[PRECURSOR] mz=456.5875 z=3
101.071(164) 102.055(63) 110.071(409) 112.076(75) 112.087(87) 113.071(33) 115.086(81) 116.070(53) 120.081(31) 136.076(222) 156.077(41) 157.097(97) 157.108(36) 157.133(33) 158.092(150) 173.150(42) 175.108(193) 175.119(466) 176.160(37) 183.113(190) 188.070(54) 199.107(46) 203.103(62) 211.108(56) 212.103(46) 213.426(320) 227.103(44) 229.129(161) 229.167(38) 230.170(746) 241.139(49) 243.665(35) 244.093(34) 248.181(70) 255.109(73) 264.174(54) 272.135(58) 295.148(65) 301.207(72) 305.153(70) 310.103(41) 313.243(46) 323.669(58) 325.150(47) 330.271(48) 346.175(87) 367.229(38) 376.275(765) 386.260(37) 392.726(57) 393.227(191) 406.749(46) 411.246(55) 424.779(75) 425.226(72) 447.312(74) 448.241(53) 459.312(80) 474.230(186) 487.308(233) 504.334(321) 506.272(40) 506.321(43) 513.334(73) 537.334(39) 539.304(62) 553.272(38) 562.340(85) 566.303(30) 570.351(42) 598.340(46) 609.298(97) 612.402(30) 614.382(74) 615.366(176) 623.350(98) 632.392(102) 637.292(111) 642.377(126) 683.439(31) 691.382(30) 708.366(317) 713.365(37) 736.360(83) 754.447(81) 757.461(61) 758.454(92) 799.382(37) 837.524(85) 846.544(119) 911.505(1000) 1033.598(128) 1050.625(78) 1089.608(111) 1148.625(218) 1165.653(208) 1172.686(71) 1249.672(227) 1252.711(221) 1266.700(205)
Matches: {"TTDRYVQQK(tmt)": "99%"}
Molecular formula: C56[13C]4H99N16[15N]O19 | Monoisotopic mass: 1366.7408 Da | Error: -0.1 ppm | Explained intensity: 42%
Fragment matches: 101.071: immonium Q; 112.087: immonium R-NH3; 136.076: immonium Y; 175.108: a2; 203.103: b2; 230.170: cleaved tag; 376.275: y1; 474.230: b4; 487.308: y2-NH3; 504.334: y2; 609.298: a5; 614.382: y3-H2O; 615.366: y3-NH3; 632.392: y3; 637.292: b5; 708.366: a6; 736.360: b6; 1033.598: y6-NH3; 1050.625: y6; 1148.625: y7-NH3; 1165.653: y7; 1249.672: y8-NH3; 1266.700: y8

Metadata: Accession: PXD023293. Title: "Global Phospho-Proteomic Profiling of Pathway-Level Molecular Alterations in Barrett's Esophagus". The sample was sourced from Homo sapiens. Protease for the digest: trypsin. Mass spectrometer used: Q Exactive HF-X. Charge deconvolution was applied to those fragments whose charge was readable.